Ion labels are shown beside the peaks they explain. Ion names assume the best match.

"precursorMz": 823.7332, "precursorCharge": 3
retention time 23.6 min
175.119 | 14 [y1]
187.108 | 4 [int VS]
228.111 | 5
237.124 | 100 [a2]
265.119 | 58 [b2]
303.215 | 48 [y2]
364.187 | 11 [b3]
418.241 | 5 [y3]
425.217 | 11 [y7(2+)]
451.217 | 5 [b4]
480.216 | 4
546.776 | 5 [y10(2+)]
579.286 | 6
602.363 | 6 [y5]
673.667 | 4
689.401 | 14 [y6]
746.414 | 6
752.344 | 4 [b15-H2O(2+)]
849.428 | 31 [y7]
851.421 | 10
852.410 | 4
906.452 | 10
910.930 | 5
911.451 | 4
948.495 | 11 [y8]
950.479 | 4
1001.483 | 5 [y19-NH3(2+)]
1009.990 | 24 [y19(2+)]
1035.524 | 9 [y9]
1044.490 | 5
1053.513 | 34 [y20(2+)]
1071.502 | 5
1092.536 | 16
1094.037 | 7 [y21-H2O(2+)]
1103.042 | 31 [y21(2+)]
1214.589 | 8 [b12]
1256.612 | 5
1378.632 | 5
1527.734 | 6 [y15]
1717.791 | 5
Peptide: TYVSPTH(cam)VGSGAYGSVC(cam)SAIDKR
ID confidence: medium, 70%
Lower-ranked matches: something unlisted - very low, 30%

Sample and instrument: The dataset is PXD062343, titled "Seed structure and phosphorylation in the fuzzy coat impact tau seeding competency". The sample under study is from Homo sapiens. Sample conditions: treatment: SAPK4 (MAPK13) kinase. Digest: trypsin. Recorded with HCD fragmentation (instrument: Orbitrap Exploris 480).